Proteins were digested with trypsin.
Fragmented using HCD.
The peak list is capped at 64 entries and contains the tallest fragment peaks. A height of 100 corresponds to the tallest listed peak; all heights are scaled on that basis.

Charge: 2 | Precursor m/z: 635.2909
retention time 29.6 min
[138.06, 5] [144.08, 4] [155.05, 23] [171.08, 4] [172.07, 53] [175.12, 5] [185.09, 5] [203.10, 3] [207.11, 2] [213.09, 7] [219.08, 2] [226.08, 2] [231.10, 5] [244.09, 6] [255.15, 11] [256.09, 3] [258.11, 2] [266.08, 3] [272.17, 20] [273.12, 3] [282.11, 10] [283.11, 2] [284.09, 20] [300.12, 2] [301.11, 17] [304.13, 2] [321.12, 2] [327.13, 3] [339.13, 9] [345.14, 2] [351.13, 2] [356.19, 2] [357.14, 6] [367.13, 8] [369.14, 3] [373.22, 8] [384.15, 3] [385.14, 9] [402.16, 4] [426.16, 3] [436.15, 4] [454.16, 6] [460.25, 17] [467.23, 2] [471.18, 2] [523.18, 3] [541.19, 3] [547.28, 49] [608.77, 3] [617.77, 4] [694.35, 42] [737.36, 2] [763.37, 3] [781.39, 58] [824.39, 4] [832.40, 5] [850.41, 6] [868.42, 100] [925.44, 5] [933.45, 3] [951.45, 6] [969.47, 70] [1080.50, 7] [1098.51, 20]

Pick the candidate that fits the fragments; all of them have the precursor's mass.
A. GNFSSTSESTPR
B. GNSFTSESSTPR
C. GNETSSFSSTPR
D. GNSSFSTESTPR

C, namely GNETSSFSSTPR. Totals of matched b and y ions: 7 for A, 7 for B, 13 for C and 6 for D.

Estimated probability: 99%
Fragment matches:
144.08	a2
155.05	b2-NH3
172.07	b2
175.12	y1
203.10	int(ET-CO)
213.09	int(ET-H2O)
226.08	int(NE-H2O)
231.10	int(ET)
244.09	int(NE)
255.15	y2-NH3
272.17	y2
273.12	a3
283.11	b3-H2O
284.09	b3-NH3
301.11	b3
327.13	int(NET-H2O)
345.14	int(NET)
356.19	y3-NH3
373.22	y3
384.15	b4-H2O
385.14	b4-NH3
402.16	b4
460.25	y4
471.18	b5-H2O
547.28	y5
694.35	y6
763.37	y7-H2O
781.39	y7
850.41	y8-H2O
868.42	y8
951.45	y9-H2O
969.47	y9
1080.50	y10-H2O
1098.51	y10